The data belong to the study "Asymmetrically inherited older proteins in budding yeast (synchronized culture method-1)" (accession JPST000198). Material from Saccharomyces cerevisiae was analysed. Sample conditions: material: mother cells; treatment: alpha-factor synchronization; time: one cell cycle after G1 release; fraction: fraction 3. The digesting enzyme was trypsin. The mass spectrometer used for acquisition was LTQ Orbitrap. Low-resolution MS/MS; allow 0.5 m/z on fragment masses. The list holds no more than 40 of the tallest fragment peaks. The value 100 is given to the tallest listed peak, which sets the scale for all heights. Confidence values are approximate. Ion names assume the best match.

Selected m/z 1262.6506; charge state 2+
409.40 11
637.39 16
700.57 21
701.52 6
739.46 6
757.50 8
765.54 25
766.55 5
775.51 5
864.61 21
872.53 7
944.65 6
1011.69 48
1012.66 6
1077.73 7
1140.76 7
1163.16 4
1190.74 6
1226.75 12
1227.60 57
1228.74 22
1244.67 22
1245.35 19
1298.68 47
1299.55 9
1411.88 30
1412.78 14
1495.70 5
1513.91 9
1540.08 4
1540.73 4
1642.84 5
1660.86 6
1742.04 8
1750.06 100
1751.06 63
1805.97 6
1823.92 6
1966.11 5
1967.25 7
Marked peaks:
  409.40 y3 +SFR
  637.39 y5 +DL
  765.54 y6 +Q
  864.61 y7 +V
  1011.69 y8 +F
  1140.76 y9 +E
  1227.60 y10 +S
  1298.68 y11 +A
  1411.88 y12 +L
  1540.08 y13 +Q
  1750.06 y15 +PL
  1966.11 y17 +SE
  1077.73 y19^2 +TS
  775.51 b8
  872.53 b9 +P
  1226.75 b12 +LQL
  1513.91 b15 +ASE
  1660.86 b16 +F
  757.50 b8-H2O
  1642.84 b16-H2O
  1742.04 b17-H2O
  766.55 y6 iso1
  1012.66 y8 iso1
  1228.74 y10 iso1
  1299.55 y11 iso1
  1412.78 y12 iso1
  1751.06 y15 iso1
  1967.25 y17 iso1
Likeliest peptide: ISGLTSSEPLQLASEFVQDLSFR
ID confidence: confident, 99%
Also possible: none
PTMs: none; Formula: C112H178N28O38; Calculated mass: 2523.2857 Da; Mass error: +0.4 ppm; Share of listed intensity explained: 84%; Bond coverage: 14 of 22; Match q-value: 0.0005; Protein's organism: Saccharomyces cerevisiae; Measured neutral mass: 2523.287 Da; Order not fixed by the main ion series: I1-L4, T5-S6, S7-E8, D19-L20, S21-R23